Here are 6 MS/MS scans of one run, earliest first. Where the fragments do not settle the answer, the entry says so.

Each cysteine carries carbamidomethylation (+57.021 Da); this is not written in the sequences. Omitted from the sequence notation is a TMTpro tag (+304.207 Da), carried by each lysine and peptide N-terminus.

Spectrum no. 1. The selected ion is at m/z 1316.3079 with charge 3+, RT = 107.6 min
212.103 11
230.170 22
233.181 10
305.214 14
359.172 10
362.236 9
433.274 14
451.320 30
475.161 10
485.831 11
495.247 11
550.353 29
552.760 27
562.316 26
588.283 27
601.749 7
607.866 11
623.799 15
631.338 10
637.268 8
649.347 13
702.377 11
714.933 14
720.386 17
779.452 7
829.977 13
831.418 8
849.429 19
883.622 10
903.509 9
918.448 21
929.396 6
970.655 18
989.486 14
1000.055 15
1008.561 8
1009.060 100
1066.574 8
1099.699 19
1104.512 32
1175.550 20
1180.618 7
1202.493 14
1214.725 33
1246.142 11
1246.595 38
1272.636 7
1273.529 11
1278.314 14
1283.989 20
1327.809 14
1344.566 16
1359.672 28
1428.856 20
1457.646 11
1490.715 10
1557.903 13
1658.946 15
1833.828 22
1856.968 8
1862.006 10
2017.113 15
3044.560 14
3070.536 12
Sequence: WQDPSADGMPSPQPSSNPSLSLPQPLRSERS[Phospho]GR via the M+1 peak (very low); else WQDPSADGMPSPQPSSNPSLSLPQPLRS[Phospho]ERSGR via the M+1 peak (very low); else WQDPSADGMPS[Phospho]PQPSSNPSLSLPQPLRSERSGR via the M+1 peak (very low); else WQDPSADGMPSPQPSSNPSLS[Phospho]LPQPLRSERSGR via the M+1 peak (very low)
Same sequence; the site is what is uncertain.
Identified fragments under the best match:
212.103 11 ?
230.170 22 ?
233.181 10 ?
305.214 14 cleaved tag
359.172 10 ?
362.236 9 ?
433.274 14 ?
451.320 30 ?
475.161 10 ?
485.831 11 ?
495.247 11 ?
550.353 29 ?
552.760 27 ?
562.316 26 ?
588.283 27 ?
601.749 7 ?
607.866 11 ?
623.799 15 ?
631.338 10 ?
637.268 8 ?
649.347 13 ?
702.377 11 ?
714.933 14 ?
720.386 17 ?
779.452 7 ?
829.977 13 ?
831.418 8 b4
849.429 19 ?
883.622 10 ?
903.509 9 ?
918.448 21 b5
929.396 6 ?
970.655 18 ?
989.486 14 b6
1000.055 15 ?
1008.561 8 ?
1009.060 100 ?
1066.574 8 ?
1099.699 19 ?
1104.512 32 b7
1175.550 20 ?
1180.618 7 ?
1202.493 14 ?
1214.725 33 ?
1246.142 11 ?
1246.595 38 ?
1272.636 7 ?
1273.529 11 ?
1278.314 14 ?
1283.989 20 ?
1327.809 14 ?
1344.566 16 ?
1359.672 28 ?
1428.856 20 ?
1457.646 11 ?
1490.715 10 ?
1557.903 13 ?
1658.946 15 ?
1833.828 22 ?
1856.968 8 ?
1862.006 10 ?
2017.113 15 ?
3044.560 14 ?
3070.536 12 ?

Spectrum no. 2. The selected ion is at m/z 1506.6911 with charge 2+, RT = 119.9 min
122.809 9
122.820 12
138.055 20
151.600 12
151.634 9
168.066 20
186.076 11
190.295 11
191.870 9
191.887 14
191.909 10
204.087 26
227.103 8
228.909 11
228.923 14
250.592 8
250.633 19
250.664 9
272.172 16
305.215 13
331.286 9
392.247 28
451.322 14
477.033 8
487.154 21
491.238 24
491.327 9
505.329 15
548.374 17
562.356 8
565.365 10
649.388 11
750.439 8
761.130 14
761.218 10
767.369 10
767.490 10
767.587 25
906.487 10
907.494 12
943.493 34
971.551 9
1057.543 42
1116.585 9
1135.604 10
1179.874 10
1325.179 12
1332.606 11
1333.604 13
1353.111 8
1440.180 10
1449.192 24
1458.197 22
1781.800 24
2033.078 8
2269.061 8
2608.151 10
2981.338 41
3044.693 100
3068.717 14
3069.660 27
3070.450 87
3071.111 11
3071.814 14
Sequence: SIGSTS[Phospho]SIDGLYDCDNPPFTTQPR (low); else SIGSTSS[Phospho]IDGLYDCDNPPFTTQPR (very low); else SIGSTSSIDGLY[Phospho]DCDNPPFTTQPR (very low)
Same sequence; the site is what is uncertain.
Identified fragments under the best match:
122.809 9 ?
122.820 12 ?
138.055 20 ?
151.600 12 ?
151.634 9 ?
168.066 20 ?
186.076 11 ?
190.295 11 ?
191.870 9 ?
191.887 14 ?
191.909 10 ?
204.087 26 ?
227.103 8 ?
228.909 11 ?
228.923 14 ?
250.592 8 ?
250.633 19 ?
250.664 9 ?
272.172 16 y2
305.215 13 cleaved tag
331.286 9 ?
392.247 28 b1
451.322 14 ?
477.033 8 ?
487.154 21 ?
491.238 24 ?
491.327 9 ?
505.329 15 b2
548.374 17 ?
562.356 8 b3
565.365 10 ?
649.388 11 b4
750.439 8 b5
761.130 14 ?
761.218 10 ?
767.369 10 ?
767.490 10 ?
767.587 25 ?
906.487 10 b7-H3PO4
907.494 12 ?
943.493 34 y8
971.551 9 ?
1057.543 42 y9
1116.585 9 ?
1135.604 10 ?
1179.874 10 ?
1325.179 12 ?
1332.606 11 y11
1333.604 13 y11 13C
1353.111 8 ?
1440.180 10 ?
1449.192 24 ?
1458.197 22 ?
1781.800 24 ?
2033.078 8 ?
2269.061 8 ?
2608.151 10 ?
2981.338 41 ?
3044.693 100 ?
3068.717 14 ?
3069.660 27 ?
3070.450 87 ?
3071.111 11 ?
3071.814 14 ?

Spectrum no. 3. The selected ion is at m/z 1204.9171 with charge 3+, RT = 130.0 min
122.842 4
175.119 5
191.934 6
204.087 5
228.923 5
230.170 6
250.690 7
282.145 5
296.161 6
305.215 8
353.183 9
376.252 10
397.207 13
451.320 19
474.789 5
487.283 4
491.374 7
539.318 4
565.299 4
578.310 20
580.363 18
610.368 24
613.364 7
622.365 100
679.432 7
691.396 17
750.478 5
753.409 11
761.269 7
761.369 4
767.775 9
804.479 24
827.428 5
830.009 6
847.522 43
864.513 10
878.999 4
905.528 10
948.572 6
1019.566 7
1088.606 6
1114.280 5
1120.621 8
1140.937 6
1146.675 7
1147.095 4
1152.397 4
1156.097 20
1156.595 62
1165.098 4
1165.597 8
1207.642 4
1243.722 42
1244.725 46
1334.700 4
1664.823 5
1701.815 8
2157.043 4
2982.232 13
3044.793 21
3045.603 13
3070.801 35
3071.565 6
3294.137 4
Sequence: ASDILTNTSGS[Phospho]MDEGDDYLPPTTPAVEK (medium); else ASDILTNTSGSMDEGDDY[Phospho]LPPTTPAVEK (very low); else ASDILTNTS[Phospho]GSMDEGDDYLPPTTPAVEK (very low)
Same sequence; the site is what is uncertain.
Identified fragments under the best match:
122.842 4 ?
175.119 5 ?
191.934 6 ?
204.087 5 ?
228.923 5 ?
230.170 6 ?
250.690 7 ?
282.145 5 ?
296.161 6 int. PPT
305.215 8 cleaved tag
353.183 9 ?
376.252 10 b1
397.207 13 int. PPTT
451.320 19 y1
474.789 5 y6++
487.283 4 ?
491.374 7 ?
539.318 4 ?
565.299 4 int. PPTTPA
578.310 20 b3
580.363 18 y2
610.368 24 ?
613.364 7 y9-H2O++
622.365 100 y9++
679.432 7 y3
691.396 17 b4
750.478 5 ?
753.409 11 ?
761.269 7 ?
761.369 4 ?
767.775 9 ?
804.479 24 b5
827.428 5 ?
830.009 6 ?
847.522 43 y5
864.513 10 ?
878.999 4 ?
905.528 10 b6
948.572 6 y6
1019.566 7 b7
1088.606 6 ?
1114.280 5 ?
1120.621 8 b8
1140.937 6 ?
1146.675 7 y8
1147.095 4 ?
1152.397 4 ?
1156.097 20 ?
1156.595 62 ?
1165.098 4 ?
1165.597 8 ?
1207.642 4 b9
1243.722 42 y9
1244.725 46 y9 13C
1334.700 4 ?
1664.823 5 ?
1701.815 8 ?
2157.043 4 ?
2982.232 13 ?
3044.793 21 ?
3045.603 13 ?
3070.801 35 ?
3071.565 6 ?
3294.137 4 ?

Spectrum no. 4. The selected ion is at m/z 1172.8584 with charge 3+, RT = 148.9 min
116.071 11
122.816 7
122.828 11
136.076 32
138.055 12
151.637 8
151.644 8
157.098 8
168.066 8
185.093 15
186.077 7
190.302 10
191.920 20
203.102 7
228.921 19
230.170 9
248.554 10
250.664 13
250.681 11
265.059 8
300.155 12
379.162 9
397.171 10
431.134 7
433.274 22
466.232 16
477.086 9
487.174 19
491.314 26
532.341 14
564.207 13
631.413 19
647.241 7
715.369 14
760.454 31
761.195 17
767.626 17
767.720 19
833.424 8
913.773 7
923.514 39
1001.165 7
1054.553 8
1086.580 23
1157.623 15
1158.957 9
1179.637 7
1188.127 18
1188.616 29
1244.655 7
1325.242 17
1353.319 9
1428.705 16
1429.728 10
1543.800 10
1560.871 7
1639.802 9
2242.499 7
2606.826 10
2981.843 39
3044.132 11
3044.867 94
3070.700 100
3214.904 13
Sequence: QVVEYYASQGISPGAPRPST[Phospho]PAMT[Phospho]PS[Phospho]PSP (low); else QVVEYYASQGISPGAPRPS[Phospho]TPAMT[Phospho]PS[Phospho]PSP (very low); else QVVEYYASQGIS[Phospho]PGAPRPSTPAMT[Phospho]PS[Phospho]PSP (very low); else QVVEYYASQGISPGAPRPST[Phospho]PAMT[Phospho]PSPS[Phospho]P (very low)
Same sequence; the site is what is uncertain.
Identified fragments under the best match:
116.071 11 y1
122.816 7 ?
122.828 11 ?
136.076 32 imm. Y
138.055 12 ?
151.637 8 ?
151.644 8 ?
157.098 8 ?
168.066 8 ?
185.093 15 y2-H2O
186.077 7 ?
190.302 10 ?
191.920 20 ?
203.102 7 y2
228.921 19 ?
230.170 9 ?
248.554 10 ?
250.664 13 ?
250.681 11 ?
265.059 8 ?
300.155 12 y3
379.162 9 ?
397.171 10 ?
431.134 7 ?
433.274 22 b1
466.232 16 y5-H3PO4
477.086 9 ?
487.174 19 ?
491.314 26 ?
532.341 14 b2
564.207 13 y5
631.413 19 b3
647.241 7 y6-H3PO4
715.369 14 ?
760.454 31 b4
761.195 17 ?
767.626 17 ?
767.720 19 ?
833.424 8 ?
913.773 7 ?
923.514 39 b5
1001.165 7 ?
1054.553 8 b17++
1086.580 23 b6
1157.623 15 b7
1158.957 9 ?
1179.637 7 ?
1188.127 18 b20-H3PO4++
1188.616 29 ?
1244.655 7 b8
1325.242 17 ?
1353.319 9 ?
1428.705 16 ?
1429.728 10 b10
1543.800 10 ?
1560.871 7 ?
1639.802 9 ?
2242.499 7 ?
2606.826 10 ?
2981.843 39 ?
3044.132 11 ?
3044.867 94 ?
3070.700 100 ?
3214.904 13 ?

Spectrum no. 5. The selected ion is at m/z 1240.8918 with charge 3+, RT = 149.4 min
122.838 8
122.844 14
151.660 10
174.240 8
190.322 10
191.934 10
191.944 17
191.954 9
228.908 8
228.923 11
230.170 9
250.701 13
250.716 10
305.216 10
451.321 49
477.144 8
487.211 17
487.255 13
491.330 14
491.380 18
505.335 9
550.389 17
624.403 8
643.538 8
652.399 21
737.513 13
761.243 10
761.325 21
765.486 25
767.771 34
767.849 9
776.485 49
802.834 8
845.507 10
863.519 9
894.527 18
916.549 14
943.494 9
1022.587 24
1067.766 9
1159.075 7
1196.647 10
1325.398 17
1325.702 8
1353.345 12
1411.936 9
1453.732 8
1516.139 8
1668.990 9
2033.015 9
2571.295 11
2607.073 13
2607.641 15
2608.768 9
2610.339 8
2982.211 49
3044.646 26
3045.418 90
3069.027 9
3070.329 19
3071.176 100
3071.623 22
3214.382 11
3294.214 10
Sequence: SLFLEQSSAGQYTNS[Phospho]DEEDGYAS[Phospho]PEVK via the M+1 peak (very low); else SLFLEQSSAGQYTNSDEEDGY[Phospho]AS[Phospho]PEVK via the M+1 peak (very low); else SLFLEQSSAGQY[Phospho]TNSDEEDGYAS[Phospho]PEVK via the M+1 peak (very low); else SLFLEQSSAGQYT[Phospho]NSDEEDGYAS[Phospho]PEVK via the M+1 peak (very low)
Same sequence; the site is what is uncertain.
Identified fragments under the best match:
122.838 8 ?
122.844 14 ?
151.660 10 ?
174.240 8 ?
190.322 10 ?
191.934 10 ?
191.944 17 ?
191.954 9 ?
228.908 8 ?
228.923 11 ?
230.170 9 ?
250.701 13 ?
250.716 10 ?
305.216 10 cleaved tag
451.321 49 y1
477.144 8 ?
487.211 17 ?
487.255 13 ?
491.330 14 ?
491.380 18 ?
505.335 9 b2
550.389 17 y2
624.403 8 a3
643.538 8 ?
652.399 21 b3
737.513 13 ?
761.243 10 ?
761.325 21 ?
765.486 25 b4
767.771 34 ?
767.849 9 ?
776.485 49 y4
802.834 8 ?
845.507 10 y5-H3PO4
863.519 9 ?
894.527 18 b5
916.549 14 y6-H3PO4
943.494 9 ?
1022.587 24 b6
1067.766 9 ?
1159.075 7 ?
1196.647 10 b8
1325.398 17 ?
1325.702 8 ?
1353.345 12 ?
1411.936 9 ?
1453.732 8 ?
1516.139 8 ?
1668.990 9 ?
2033.015 9 ?
2571.295 11 ?
2607.073 13 ?
2607.641 15 ?
2608.768 9 ?
2610.339 8 ?
2982.211 49 ?
3044.646 26 ?
3045.418 90 ?
3069.027 9 ?
3070.329 19 ?
3071.176 100 ?
3071.623 22 ?
3214.382 11 ?
3294.214 10 ?

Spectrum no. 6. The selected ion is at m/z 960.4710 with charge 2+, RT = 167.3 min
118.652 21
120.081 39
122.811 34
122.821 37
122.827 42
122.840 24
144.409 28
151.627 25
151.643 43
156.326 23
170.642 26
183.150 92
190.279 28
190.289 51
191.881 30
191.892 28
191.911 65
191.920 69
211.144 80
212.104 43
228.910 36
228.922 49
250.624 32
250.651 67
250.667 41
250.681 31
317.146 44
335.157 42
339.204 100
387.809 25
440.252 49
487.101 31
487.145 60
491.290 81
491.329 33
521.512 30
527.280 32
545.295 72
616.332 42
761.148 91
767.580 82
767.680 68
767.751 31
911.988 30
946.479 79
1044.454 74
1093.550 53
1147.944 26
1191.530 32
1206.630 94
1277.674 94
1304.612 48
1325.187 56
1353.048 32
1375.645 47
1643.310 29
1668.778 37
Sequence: SQEVT[Phospho]DFLAPLQTS (medium); else S[Phospho]QEVTDFLAPLQTS (very low)
Same sequence; the site is what is uncertain.
Identified fragments under the best match:
118.652 21 ?
120.081 39 imm. F
122.811 34 ?
122.821 37 ?
122.827 42 ?
122.840 24 ?
144.409 28 ?
151.627 25 ?
151.643 43 ?
156.326 23 ?
170.642 26 ?
183.150 92 ?
190.279 28 ?
190.289 51 ?
191.881 30 ?
191.892 28 ?
191.911 65 ?
191.920 69 ?
211.144 80 ?
212.104 43 ?
228.910 36 ?
228.922 49 ?
250.624 32 ?
250.651 67 ?
250.667 41 ?
250.681 31 ?
317.146 44 y3-H2O
335.157 42 y3
339.204 100 int. PLQ
387.809 25 ?
440.252 49 int. PLQT
487.101 31 ?
487.145 60 ?
491.290 81 ?
491.329 33 ?
521.512 30 ?
527.280 32 y5-H2O
545.295 72 y5
616.332 42 y6
761.148 91 ?
767.580 82 ?
767.680 68 ?
767.751 31 ?
911.988 30 ?
946.479 79 b6-H3PO4
1044.454 74 b6
1093.550 53 b7-H3PO4
1147.944 26 ?
1191.530 32 b7
1206.630 94 b8-H3PO4
1277.674 94 b9-H3PO4
1304.612 48 b8
1325.187 56 ?
1353.048 32 ?
1375.645 47 b9
1643.310 29 ?
1668.778 37 ?

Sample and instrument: Taxon: Mus musculus. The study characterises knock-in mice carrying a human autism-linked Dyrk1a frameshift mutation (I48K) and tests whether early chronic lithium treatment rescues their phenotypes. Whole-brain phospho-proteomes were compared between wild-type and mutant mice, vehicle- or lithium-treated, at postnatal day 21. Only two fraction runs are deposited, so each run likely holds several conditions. Recorded for this sample: material: whole brain; time: postnatal day 21; extract: phosphopeptide immunoaffinity enrichment. The enzyme used for digestion was trypsin. How were the spectra acquired? On Orbitrap Fusion, using HCD.